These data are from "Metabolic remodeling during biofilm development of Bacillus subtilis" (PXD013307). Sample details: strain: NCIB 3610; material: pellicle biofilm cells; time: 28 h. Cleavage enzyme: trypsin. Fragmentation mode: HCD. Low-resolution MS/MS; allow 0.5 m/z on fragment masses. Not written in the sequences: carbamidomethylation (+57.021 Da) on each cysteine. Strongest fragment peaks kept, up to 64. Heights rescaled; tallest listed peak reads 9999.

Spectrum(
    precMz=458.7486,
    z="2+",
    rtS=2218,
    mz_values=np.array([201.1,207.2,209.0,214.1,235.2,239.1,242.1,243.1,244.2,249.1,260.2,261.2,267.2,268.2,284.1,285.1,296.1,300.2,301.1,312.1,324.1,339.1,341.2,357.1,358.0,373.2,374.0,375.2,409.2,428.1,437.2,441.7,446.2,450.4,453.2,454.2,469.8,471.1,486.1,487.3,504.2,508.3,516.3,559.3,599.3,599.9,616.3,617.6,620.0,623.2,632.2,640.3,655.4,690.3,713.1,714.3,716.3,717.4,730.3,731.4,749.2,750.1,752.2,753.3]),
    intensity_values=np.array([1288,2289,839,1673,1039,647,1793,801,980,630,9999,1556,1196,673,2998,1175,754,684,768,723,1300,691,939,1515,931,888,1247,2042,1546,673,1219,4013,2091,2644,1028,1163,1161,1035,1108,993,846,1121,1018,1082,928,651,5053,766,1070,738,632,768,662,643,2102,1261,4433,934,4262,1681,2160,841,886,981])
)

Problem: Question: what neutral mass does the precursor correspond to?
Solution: The expression (m/z − 1.00728) × 2 evaluates to 915.483 Da.

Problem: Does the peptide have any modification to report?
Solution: No.

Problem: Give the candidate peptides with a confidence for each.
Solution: WNGLADLK
Match probability: 0.99
Next best: none

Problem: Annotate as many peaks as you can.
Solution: 260.2 y2; 616.3 y6; 730.3 y7; 284.1 b2-NH3; 446.2 y4; 375.2 y3; 242.1 y2-H2O; 731.4 y7 13C; 454.2 b4-NH3; 559.3 y5; 471.1 b4; 453.2 b4-H2O; 599.3 y6-NH3; 640.3 b6-NH3; 301.1 b2

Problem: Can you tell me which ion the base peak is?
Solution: At m/z 260.2 the ion is y2, which denotes the last 2 residues (LK), charge 1+.